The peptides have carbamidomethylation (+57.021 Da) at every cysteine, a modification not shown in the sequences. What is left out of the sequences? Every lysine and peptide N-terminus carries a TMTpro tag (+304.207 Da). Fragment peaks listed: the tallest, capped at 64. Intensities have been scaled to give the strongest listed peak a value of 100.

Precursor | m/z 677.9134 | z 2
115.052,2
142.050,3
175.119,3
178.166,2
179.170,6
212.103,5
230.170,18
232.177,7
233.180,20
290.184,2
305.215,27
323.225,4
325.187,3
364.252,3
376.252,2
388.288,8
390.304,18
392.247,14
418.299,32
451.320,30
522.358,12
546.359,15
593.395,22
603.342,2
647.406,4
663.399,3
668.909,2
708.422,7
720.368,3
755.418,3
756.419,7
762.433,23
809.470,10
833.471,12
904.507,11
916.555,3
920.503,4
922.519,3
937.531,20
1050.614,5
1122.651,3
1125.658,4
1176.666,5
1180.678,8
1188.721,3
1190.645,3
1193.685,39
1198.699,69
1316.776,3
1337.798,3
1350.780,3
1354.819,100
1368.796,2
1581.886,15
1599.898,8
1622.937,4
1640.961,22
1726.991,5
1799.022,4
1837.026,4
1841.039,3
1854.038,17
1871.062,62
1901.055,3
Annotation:
451.320 y1
522.358 y2
593.395 y3
708.422 y4
809.470 y5
937.531 y6
418.299 b1
546.359 b2
647.406 b3
762.433 b4
833.471 b5
904.507 b6
920.503 y6-NH3
390.304 a1
668.909 p-H2O^2
1354.819 p
305.215 cleaved tag
Proposed sequence: IQTDAAK (99%)
Modifications: only the fixed ones | Molecular formula: C47[13C]14H105N11[15N]4O18 | Calculated mass: 1353.8113 Da | Precursor error: +0.7 ppm | Explained intensity: 45% | Bond coverage: 6 of 6 | Protein match: Inter-alpha-trypsin inhibitor heavy chain H2 (ITIH2, A0A9F2R0K8) | Protein positions: 370-376 | Residues the ladder does not order: none

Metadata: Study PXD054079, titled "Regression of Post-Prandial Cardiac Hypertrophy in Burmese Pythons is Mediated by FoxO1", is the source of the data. The biological material was derived from Python bivittatus. Sample conditions: material: heart ventricle tissue; mixed: pooled feeding timepoints (TMT multiplex). enzyme=trypsin. The data come from Q Exactive HF-X. The peak lists were processed by MaxQuant, which moves fragments of known charge to their 1+ m/z.